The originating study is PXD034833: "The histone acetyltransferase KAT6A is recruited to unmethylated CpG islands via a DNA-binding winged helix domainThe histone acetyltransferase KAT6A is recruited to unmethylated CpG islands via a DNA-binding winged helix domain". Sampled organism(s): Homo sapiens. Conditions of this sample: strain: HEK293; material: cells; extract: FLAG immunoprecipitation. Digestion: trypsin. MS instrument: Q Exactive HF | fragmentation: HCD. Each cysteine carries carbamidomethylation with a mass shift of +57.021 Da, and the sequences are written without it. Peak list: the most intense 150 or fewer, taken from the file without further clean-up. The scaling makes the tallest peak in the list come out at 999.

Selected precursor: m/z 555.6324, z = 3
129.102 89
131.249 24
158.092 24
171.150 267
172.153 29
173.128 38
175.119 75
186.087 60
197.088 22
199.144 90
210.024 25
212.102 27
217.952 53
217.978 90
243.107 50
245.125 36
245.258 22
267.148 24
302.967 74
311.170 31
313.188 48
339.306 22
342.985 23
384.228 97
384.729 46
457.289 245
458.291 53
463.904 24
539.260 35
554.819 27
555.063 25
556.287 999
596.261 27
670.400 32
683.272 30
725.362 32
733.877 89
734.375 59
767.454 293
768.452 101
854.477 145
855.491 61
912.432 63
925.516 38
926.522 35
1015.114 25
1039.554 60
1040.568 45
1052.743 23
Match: VVNANQNASPNVPGKR
Assignment confidence: 0.99
Other contenders: -
Molecular formula: C69H117N25O23 | Monoisotopic mass: 1663.8754 Da | Precursor mass error: -0.0 ppm | Bond coverage: 10 of 15 | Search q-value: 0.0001 | Source protein: MAX gene-associated protein (MGA, Q8IWI9) | Protein positions: 599-614 | Species: Homo sapiens | Neutral mass: 1663.875 Da | Residues the ladder does not order: N5-Q6, N11-V12, P13-K15
Fragment annotation:
175.119 y1
457.289 y4
670.400 y6
767.454 y7
854.477 y8
925.516 y9
1039.554 y10
733.877 y14²⁺
199.144 b2
313.188 b3
384.228 b4
158.092 y1-NH3
725.362 y14-NH3²⁺
171.150 a2
186.087 internal NA
212.102 internal PN
243.107 internal NQ
311.170 internal PNV
172.153 a2 13C
458.291 y4 13C
734.375 y14²⁺ 13C
768.452 y7 13C
926.522 y9 13C